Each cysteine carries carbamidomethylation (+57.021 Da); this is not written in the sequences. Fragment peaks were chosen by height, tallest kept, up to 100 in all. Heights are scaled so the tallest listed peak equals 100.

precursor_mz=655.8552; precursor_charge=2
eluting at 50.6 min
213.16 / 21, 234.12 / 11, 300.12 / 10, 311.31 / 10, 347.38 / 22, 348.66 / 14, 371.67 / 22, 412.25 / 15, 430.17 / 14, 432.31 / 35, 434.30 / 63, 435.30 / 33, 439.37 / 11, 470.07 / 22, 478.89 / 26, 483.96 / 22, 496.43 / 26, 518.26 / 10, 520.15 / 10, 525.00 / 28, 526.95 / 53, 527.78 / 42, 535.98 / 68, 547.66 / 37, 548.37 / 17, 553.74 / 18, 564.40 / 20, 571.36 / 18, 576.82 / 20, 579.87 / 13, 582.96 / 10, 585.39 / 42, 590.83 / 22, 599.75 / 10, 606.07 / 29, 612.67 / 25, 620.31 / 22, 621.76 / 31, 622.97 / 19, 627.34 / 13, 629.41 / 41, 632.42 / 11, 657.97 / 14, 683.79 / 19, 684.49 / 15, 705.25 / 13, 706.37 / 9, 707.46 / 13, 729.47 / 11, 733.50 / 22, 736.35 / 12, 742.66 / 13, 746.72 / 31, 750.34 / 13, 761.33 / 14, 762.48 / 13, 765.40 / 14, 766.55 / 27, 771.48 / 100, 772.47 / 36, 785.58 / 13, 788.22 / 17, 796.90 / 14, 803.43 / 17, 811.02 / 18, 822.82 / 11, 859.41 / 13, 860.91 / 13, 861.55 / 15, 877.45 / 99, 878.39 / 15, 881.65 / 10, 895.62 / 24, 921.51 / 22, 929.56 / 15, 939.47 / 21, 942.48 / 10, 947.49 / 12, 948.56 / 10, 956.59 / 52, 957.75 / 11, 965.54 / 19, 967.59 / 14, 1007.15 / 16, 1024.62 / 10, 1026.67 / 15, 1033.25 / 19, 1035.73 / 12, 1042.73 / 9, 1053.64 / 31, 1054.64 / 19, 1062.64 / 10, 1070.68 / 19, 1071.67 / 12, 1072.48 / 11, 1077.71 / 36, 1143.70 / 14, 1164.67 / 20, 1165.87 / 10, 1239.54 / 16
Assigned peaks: 213.16 a2, 234.12 y2, 347.38 y3, 412.25 b4, 434.30 y4, 478.89 y9++, 535.98 y10++, 585.39 y11++, 627.34 b6, 684.49 y6, 771.48 y7, 772.47 y7 isotope, 877.45 b8, 878.39 b8 isotope, 947.49 b9-NH3, 956.59 y9, 957.75 y9 isotope, 1070.68 y10, 1071.67 y10 isotope, 1077.71 b10, 1164.67 b11, 1165.87 b11 isotope
Candidates:
1) (fo)-LVNGQSHISLSK - good, 90%
Formula: C56H95N17O19
Monoisotopic mass: 1309.6990 Da
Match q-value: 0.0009
Observed mass: 1309.696 Da
Order taken from the database: H7-I8

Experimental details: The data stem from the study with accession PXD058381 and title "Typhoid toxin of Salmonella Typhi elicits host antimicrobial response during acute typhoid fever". Sampled organism(s): Homo sapiens. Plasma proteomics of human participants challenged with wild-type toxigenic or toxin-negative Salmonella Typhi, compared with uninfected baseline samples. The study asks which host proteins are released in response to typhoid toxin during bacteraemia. Plasma immunodepleted of 14 abundant proteins (MARS-14), acetone precipitated, S-Trap trypsin digestion; nanoLC (125 min gradient, C18) on Orbitrap Elite, label-free quantification with MaxQuant. The sample: material: blood plasma, immunodepleted of 14 abundant proteins. Proteins were subjected to digestion with trypsin. Fragmentation: CID; instrument: LTQ Orbitrap Elite. MS2 resolution: low (0.5 m/z tolerance).